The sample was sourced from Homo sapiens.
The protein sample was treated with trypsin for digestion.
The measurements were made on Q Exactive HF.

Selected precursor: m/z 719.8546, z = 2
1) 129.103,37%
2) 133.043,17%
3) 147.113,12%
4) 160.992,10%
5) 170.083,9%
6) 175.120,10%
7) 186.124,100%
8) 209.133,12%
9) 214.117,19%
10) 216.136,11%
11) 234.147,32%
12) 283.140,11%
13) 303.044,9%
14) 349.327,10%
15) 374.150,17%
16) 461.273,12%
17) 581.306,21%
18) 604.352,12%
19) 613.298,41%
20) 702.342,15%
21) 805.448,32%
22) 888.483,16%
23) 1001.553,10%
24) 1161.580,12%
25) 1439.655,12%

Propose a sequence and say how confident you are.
{"NVC(+57.02)LM(+15.99)TDKNLSK": "very strong, 99%"}

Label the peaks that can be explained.
y1-H2O 129.103; imm. C(cam) 133.043; y1 147.113; a2 186.124; b2 214.117; y2-H2O 216.136; y2 234.147; b3 374.150; y4 461.273; y10^2+ 613.298; y7 805.448; y8-CH4SO 888.483

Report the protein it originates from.
Hydroxyacid-oxoacid transhydrogenase, mitochondrial (ADHFE1, Q8IWW8), residues 75 to 86.